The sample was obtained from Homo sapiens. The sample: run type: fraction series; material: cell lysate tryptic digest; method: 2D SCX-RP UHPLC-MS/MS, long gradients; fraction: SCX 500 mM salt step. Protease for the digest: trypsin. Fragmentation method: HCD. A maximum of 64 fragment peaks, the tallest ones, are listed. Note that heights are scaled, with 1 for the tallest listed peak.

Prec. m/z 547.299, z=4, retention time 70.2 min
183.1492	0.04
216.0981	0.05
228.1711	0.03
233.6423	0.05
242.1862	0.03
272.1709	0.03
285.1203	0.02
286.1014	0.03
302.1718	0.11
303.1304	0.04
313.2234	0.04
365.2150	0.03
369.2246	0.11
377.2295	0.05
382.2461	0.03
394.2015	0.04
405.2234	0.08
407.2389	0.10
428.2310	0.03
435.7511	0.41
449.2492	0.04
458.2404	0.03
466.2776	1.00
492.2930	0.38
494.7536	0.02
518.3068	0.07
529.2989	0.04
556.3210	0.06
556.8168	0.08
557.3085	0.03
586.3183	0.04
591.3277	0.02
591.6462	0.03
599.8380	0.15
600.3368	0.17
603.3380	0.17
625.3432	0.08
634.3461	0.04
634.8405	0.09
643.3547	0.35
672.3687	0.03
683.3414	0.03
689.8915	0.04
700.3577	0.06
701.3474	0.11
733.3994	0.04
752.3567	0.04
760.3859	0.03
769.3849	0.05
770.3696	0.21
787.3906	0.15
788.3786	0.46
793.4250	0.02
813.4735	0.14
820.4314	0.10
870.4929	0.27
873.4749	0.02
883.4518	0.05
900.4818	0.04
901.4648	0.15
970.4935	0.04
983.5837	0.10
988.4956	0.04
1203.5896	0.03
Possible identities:
* KLASQ[+0.9840]GDSISSQLGPIHPPPR [confident]
Mods: deamidation on Q5 | Elemental formula: C95H156N28O31 | Calculated mass: 2185.1491 Da | Matched intensity: 84% | Bonds covered: 16 of 20 | Species: Homo sapiens | Precursor neutral mass: 2185.167 Da
Peak annotations: 216.0981: internal-SQ | 233.6423: y4++ | 242.1862: b2+ | 272.1709: y2+ | 285.1203: internal-SSQ-H2O | 302.1718: y5++ | 303.1304: internal-SSQ | 313.2234: b3+ | 369.2246: y3+ | 382.2461: b4-H2O+ | 405.2234: internal-GPIH | 407.2389: y7++ | 435.7511: y8++ | 449.2492: y4-NH3+ | 466.2776: y4+ | 492.2930: y9++ | 494.7536: b10++ | 529.2989: b5+ | 556.3210: y10++ | 586.3183: b6+ | 591.3277: y11-NH3++ | 599.8380: y11++ | 600.3368: y11++ 13C | 603.3380: y5+ | 634.3461: y12-H2O++ | 634.8405: y12-NH3++ | 643.3547: y12++ | 683.3414: b7-H2O+ | 701.3474: b7+ | 760.3859: a8+ | 770.3696: b8-H2O+ | 788.3786: b8+ | 813.4735: y7+ | 820.4314: y16-H2O++ | 870.4929: y8+ | 883.4518: b9-H2O+ | 901.4648: b9+ | 970.4935: b10-H2O+ | 983.5837: y9+ | 988.4956: b10+ | 1203.5896: b12+